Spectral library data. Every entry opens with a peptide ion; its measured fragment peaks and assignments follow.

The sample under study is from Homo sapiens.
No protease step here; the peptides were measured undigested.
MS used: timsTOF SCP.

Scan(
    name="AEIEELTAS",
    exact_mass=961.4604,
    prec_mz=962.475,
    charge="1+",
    msms=[(243.135, 5, "internal EI"), (259.094, 4, "internal EE"), (314.173, 13, "b3"), (326.174, 7, "internal ELT-H2O"), (330.132, 5), (344.183, 4, "internal ELT"), (354.168, 8, "internal EIE-H2O"), (372.179, 27, "internal EIE"), (373.190, 4), (391.220, 3, "y4"), (397.210, 6), (415.219, 10, "a4"), (425.203, 4, "b4-H2O"), (427.251, 4), (437.204, 6), (443.215, 31, "b4"), (455.215, 12), (459.172, 13), (468.250, 9), (473.221, 4, "internal EELT"), (483.208, 6), (485.262, 9, "internal IEEL"), (486.256, 3), (501.221, 6, "internal EIEE"), (502.235, 8), (509.245, 4), (514.258, 4), (520.259, 5, "y5"), (526.251, 14), (544.262, 19, "a5"), (554.247, 11, "b5-H2O"), (556.297, 7), (568.297, 4), (569.299, 7), (572.256, 100, "b5"), (580.268, 3), (584.275, 4), (586.308, 10), (597.287, 17), (614.302, 6), (628.293, 4), (631.293, 4, "y6-H2O"), (639.315, 11), (643.296, 5), (649.306, 7, "y6"), (655.292, 14), (657.346, 29, "a6"), (667.332, 10, "b6-H2O"), (673.303, 15), (685.340, 46, "b6"), (697.341, 4), (710.371, 7), (726.333, 34), (741.374, 8), (744.345, 14), (750.370, 5), (758.391, 4, "a7"), (768.380, 40, "b7-H2O"), (786.388, 45, "b7"), (811.424, 4), (813.410, 6), (839.418, 40, "b8-H2O"), (857.428, 16, "b8"), (944.462, 12, "parent-H2O")]
)
Certainty: 90%
Close rivals: EEIAETLAS, probability 10%

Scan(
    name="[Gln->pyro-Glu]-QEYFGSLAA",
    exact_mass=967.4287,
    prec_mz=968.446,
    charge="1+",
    msms=[(254.154, 2), (258.148, 1, "internal GSL"), (274.121, 6, "internal FGS-H2O"), (283.145, 4), (292.132, 6, "internal FGS"), (300.185, 2), (311.156, 3), (329.181, 4, "internal GSLA"), (368.164, 2, "internal YFG"), (387.205, 2), (404.147, 27, "b3"), (405.216, 4, "internal FGSL"), (415.158, 1), (427.180, 2), (435.082, 1), (437.185, 5), (448.255, 3), (457.169, 2), (458.240, 3), (461.178, 2), (476.253, 6), (505.212, 5), (513.135, 2), (523.218, 31, "a4"), (525.204, 2), (542.140, 1), (549.001, 1), (551.215, 53, "b4"), (565.296, 6, "y6"), (583.321, 1), (590.232, 3, "b5-H2O"), (594.298, 2), (595.211, 1), (602.221, 2), (608.236, 53, "b5"), (610.241, 1), (626.238, 2), (631.250, 1), (632.233, 5), (649.260, 5), (659.253, 2), (667.272, 9, "a6"), (677.258, 100, "b6-H2O"), (692.347, 2), (695.268, 35, "b6"), (701.280, 2), (715.275, 1), (728.355, 2, "y7"), (740.344, 2), (751.411, 2), (762.347, 10), (772.326, 2), (790.343, 25, "b7-H2O"), (808.358, 6, "b7"), (820.400, 1), (847.414, 1), (879.391, 3, "b8"), (907.362, 2), (932.421, 1), (934.353, 1), (953.537, 1), (970.477, 4), (985.331, 2), (1004.340, 2)]
)
Certainty: 99%

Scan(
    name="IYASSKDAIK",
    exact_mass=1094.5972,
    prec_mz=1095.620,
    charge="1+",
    msms=[(277.153, 6, "b2"), (285.166, 6), (299.140, 6), (303.171, 7, "internal SSK"), (304.133, 4), (317.150, 7), (345.212, 4), (373.151, 7), (376.224, 4), (396.152, 7), (407.226, 6), (420.235, 5), (426.201, 6), (429.230, 4), (433.213, 6), (446.261, 28, "y4"), (454.241, 4), (471.223, 4), (486.235, 14), (489.233, 16), (504.242, 5, "b5-H2O"), (506.261, 5), (519.254, 5), (532.272, 6), (537.263, 6), (538.270, 11), (542.248, 4), (556.300, 5), (560.266, 4), (568.242, 6), (574.351, 9, "y5"), (585.309, 5), (591.316, 6), (602.320, 5), (625.393, 8), (649.366, 7), (650.352, 12, "b6"), (652.295, 6), (661.384, 15, "y6"), (667.369, 7), (673.354, 26), (696.350, 4), (723.328, 16), (729.341, 6), (730.414, 5, "y7-H2O"), (747.370, 19, "b7-H2O"), (748.424, 23, "y7"), (749.413, 9), (765.380, 56, "b7"), (790.409, 6), (806.407, 6), (808.429, 17, "a8"), (818.401, 4, "b8-H2O"), (819.465, 40, "y8"), (836.418, 100, "b8"), (888.194, 8), (892.473, 6), (922.509, 7), (949.500, 30, "b9"), (967.517, 4), (982.534, 9, "y9"), (1077.607, 15, "parent-H2O"), (1079.672, 4), (1084.808, 4)]
)
Certainty: 99%

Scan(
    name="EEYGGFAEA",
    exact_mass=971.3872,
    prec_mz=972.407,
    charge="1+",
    msms=[(278.113, 7, "internal YGG"), (290.139, 9, "y3"), (293.117, 8, "internal EY"), (304.143, 7), (333.157, 20, "internal GGFA"), (373.137, 8), (387.177, 7), (391.166, 8), (397.188, 10), (404.150, 14), (407.163, 8, "internal EYGG"), (419.195, 7, "y4-H2O"), (422.160, 14, "b3"), (425.182, 20, "internal YGGF"), (426.180, 12, "internal YGGF M+1"), (434.198, 18), (437.204, 16, "y4"), (443.161, 15), (444.187, 10), (451.194, 8), (461.169, 30, "b4-H2O"), (462.194, 44), (468.228, 21), (488.195, 6), (490.195, 15), (494.231, 12, "y5"), (496.219, 21), (508.222, 12), (518.189, 73, "b5-H2O"), (520.202, 15), (536.202, 53, "b5"), (551.246, 29, "y6"), (554.228, 21), (562.213, 9), (573.234, 7), (580.251, 11), (591.241, 16), (595.252, 8), (597.269, 10), (607.250, 16), (625.261, 56), (637.260, 61), (647.248, 11), (655.271, 96, "a6"), (665.255, 61, "b6-H2O"), (683.263, 82, "b6"), (708.296, 9), (709.290, 18), (714.310, 40, "y7"), (718.286, 6), (726.308, 31, "a7"), (736.294, 73, "b7-H2O"), (754.307, 100, "b7"), (855.364, 19, "a8"), (860.369, 9), (865.338, 18, "b8-H2O"), (883.349, 44, "b8"), (945.409, 10), (954.395, 13, "parent-H2O"), (955.460, 16), (956.520, 22), (970.474, 6), (976.460, 6), (978.513, 10)]
)
Certainty: 99%